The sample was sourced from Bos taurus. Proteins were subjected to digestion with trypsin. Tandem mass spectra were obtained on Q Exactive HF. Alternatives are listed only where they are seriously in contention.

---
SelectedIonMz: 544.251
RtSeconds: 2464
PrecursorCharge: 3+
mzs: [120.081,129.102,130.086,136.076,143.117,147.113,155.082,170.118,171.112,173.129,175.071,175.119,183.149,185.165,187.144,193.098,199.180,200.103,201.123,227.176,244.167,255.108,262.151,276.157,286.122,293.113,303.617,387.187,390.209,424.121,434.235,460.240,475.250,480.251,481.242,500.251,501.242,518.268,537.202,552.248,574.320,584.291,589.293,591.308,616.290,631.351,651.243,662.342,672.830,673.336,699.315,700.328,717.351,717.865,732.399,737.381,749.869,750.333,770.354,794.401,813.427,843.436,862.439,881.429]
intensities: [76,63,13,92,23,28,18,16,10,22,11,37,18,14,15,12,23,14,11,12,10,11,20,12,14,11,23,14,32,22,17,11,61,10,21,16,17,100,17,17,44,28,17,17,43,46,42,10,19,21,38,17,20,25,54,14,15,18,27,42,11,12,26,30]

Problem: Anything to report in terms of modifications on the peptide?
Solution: Yes, namely oxidation on M1 and oxidation on M3.

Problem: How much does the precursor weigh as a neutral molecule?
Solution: The value is 1629.731 Da, the product of (m/z − 1.00728) and 3.

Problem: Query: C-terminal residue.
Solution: That is lysine (K).

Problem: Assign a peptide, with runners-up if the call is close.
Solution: {"M[Oxidation]EM[Oxidation]INVSGYVAQEK": 0.99}

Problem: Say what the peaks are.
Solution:
129.102	y1-H2O
130.086	y1-NH3
136.076	Imm-Y
147.113	y1
276.157	y2
387.187	y3-NH3
424.121	b3
475.250	y4
537.202	b4
574.320	y5
651.243	b5
737.381	y6
794.401	y7
881.429	y8
Apparently also in the isolation window: KYEMFAQTLQQSR/3 at m/z 543.94, with y1 175.119, y2 262.151, y3 390.209, y4 518.268, b4 552.248, y5 631.351, b5 699.315, y6 732.399, b6 770.354